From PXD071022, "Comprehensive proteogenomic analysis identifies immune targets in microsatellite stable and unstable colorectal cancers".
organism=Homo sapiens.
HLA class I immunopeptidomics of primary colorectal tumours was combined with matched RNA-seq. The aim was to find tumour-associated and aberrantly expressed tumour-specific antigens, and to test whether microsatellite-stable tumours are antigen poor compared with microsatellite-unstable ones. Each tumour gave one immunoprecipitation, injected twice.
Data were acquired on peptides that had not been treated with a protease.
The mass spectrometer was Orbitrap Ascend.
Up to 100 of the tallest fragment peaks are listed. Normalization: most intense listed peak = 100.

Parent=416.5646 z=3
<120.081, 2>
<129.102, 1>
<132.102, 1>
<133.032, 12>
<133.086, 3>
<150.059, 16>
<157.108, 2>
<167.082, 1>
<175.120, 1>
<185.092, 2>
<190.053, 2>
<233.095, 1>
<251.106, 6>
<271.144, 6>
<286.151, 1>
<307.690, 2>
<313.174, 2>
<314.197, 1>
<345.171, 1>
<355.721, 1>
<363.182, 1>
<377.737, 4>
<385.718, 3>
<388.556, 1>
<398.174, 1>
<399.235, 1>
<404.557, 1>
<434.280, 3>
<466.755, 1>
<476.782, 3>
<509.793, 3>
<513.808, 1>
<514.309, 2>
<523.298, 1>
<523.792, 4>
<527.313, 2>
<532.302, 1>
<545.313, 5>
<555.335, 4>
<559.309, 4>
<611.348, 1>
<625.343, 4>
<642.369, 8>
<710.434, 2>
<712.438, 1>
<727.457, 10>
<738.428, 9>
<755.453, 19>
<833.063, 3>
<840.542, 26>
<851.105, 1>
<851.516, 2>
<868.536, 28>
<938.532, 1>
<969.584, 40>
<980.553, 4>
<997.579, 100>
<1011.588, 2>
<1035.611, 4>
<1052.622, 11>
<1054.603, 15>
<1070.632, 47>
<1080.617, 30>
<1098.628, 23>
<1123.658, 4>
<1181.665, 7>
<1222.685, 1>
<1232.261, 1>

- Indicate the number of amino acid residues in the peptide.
  The peptide has 10 residues.

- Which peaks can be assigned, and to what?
  150.059: y(1) +M | 251.106: y(2) +T | 286.151: b(2) +RE | 399.235: b(3) +L | 555.335: b(4) +R | 642.369: b(5) +S | 755.453: b(6) +I | 868.536: b(7) +I | 997.579: b(8) +E | 1098.628: b(9) +T | 233.095: y(2)-H2O | 625.343: b(5)-NH3 | 313.174: b(5)-NH3 2+ | 738.428: b(6)-NH3 | 851.516: b(7)-NH3 | 980.553: b(8)-NH3 | 1080.617: b(9)-H2O | 727.457: a(6) | 840.542: a(7) | 969.584: a(8) | 1070.632: a(9)

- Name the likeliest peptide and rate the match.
  RELRSIIETM - 99%

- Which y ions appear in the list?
  y1 and y2.

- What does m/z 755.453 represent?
  m/z 755.453 is due to b(6), that is, the first 6 residues (RELRSI), charge 1+.

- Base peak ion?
  m/z 997.579 is labelled b(8), which refers to the first 8 residues (RELRSIIE), charge 1+.

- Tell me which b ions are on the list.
  b2, b3, b4, b5, b6, b7, b8 and b9.